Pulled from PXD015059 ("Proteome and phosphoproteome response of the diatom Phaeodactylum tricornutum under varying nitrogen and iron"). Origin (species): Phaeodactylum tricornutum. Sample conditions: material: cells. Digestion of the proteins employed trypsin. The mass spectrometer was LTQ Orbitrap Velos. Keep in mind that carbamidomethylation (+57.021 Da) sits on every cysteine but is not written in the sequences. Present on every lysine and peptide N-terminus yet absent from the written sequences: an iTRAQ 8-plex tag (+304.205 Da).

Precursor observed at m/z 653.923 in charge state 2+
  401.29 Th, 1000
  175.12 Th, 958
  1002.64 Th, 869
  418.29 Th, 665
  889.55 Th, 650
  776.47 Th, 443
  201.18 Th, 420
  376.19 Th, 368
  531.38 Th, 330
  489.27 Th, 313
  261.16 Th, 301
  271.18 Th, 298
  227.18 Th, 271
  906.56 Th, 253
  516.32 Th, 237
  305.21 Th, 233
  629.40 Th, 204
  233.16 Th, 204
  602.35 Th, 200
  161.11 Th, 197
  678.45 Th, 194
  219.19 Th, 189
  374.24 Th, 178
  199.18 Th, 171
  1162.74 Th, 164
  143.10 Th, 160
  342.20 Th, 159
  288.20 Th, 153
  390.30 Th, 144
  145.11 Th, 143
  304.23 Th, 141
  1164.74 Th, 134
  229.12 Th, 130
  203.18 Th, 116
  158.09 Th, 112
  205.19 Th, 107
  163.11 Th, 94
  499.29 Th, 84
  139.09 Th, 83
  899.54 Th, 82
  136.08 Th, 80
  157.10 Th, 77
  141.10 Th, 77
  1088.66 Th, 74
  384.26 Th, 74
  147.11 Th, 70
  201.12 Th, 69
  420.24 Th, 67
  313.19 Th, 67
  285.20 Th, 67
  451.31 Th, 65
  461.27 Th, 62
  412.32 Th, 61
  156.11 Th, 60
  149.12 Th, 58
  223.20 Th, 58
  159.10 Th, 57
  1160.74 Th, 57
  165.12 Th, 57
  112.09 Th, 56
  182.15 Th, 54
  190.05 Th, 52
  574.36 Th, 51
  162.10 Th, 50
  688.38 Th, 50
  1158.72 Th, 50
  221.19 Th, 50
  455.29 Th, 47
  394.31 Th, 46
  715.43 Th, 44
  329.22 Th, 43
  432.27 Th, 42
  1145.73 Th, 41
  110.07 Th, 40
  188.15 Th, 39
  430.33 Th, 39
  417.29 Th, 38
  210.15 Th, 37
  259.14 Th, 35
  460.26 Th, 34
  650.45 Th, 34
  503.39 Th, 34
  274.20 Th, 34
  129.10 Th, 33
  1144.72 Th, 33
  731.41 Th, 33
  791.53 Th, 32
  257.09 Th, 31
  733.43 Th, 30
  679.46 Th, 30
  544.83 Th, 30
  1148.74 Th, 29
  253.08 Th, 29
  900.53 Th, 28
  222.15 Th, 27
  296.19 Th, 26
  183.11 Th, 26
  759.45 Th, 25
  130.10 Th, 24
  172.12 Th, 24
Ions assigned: 401.29 (y3), 175.12 (y1), 418.29 (b1), 889.55 (y7), 776.47 (y6), 376.19 (int FID), 531.38 (b2), 489.27 (int LFID), 261.16 (int LF), 271.18 (y2-NH3), 227.18 (int II), 906.56 (b5), 516.32 (y4), 305.21 (intact tag), 629.40 (y5), 233.16 (int LF-CO), 678.45 (b3), 374.24 (int LFI), 199.18 (int II-CO), 342.20 (int IDI), 288.20 (y2), 390.30 (a1), 229.12 (int ID), 158.09 (y1-NH3), 499.29 (y4-NH3), 384.26 (y3-NH3), 201.12 (int ID-CO), 112.09 (Imm-R-NH3), 455.29 (int IDII), 650.45 (a3), 503.39 (a2), 791.53 (b4), 759.45 (y6-NH3)
Ranked matches:
1. ILFIDIIR, 0.99
Mods: only the fixed ones | Formula: C56[13C]7H107N14[15N]O14 | Theoretical neutral mass: 1305.8327 Da | Cleavages seen: 7 of 7 | From protein: Phosphoinositide phospholipase C (PHATRDRAFT_bd1000, B7S3T2) | Position in protein: 476-483 | Protein's organism: Phaeodactylum tricornutum | Order taken from the database: none